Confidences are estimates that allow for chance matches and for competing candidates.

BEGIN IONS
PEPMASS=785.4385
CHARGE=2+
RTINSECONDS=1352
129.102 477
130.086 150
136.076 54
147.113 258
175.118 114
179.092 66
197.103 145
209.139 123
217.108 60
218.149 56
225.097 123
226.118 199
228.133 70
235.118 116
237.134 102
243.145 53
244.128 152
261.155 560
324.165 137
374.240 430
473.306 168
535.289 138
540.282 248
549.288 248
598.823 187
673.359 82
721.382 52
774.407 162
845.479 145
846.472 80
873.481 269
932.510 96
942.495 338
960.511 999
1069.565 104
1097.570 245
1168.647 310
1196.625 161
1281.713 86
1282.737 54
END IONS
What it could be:
1. RAGVSTTTVSHVINK (confidence 0.99)
Mods: none
Molecular formula: C66H116N22O22
Error: -0.6 ppm
Bonds covered: 8 of 14
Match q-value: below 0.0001
Protein: HTH-type transcriptional repressor PurR (purR, B4EWM9)
Residues: 10-24
Interpreted peaks:
| m/z | ion |
|---|---|
| 147.113 | y1 |
| 261.155 | y2 |
| 374.240 | y3 |
| 473.306 | y4 |
| 673.359 | b7 |
| 774.407 | b8 |
| 873.481 | b9 |
| 960.511 | b10 |
| 1097.570 | b11 |
| 549.288 | b11 2+ |
| 1196.625 | b12 |
| 598.823 | b12 2+ |
| 129.102 | y1-H2O |
| 130.086 | y1-NH3 |
| 243.145 | y2-H2O |
| 244.128 | y2-NH3 |
| 942.495 | b10-H2O |
| 540.282 | b11-H2O 2+ |
| 845.479 | a9 |
| 932.510 | a10 |
| 1168.647 | a12 |
| 197.103 | int. SH-CO |
| 209.139 | int. HV-CO |
| 225.097 | int. SH |
| 228.133 | int. IN |
| 237.134 | int. HV |
| 324.165 | int. VSH |

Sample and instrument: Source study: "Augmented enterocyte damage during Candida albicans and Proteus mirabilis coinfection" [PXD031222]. Species listed for the study: Candida albicans and Proteus mirabilis HI4320. The sample: strain: HI4320; medium: KBM cell culture medium; treatment: none (unconditioned medium); time: 5 h. Proteins were digested with trypsin. Run on Q Exactive HF.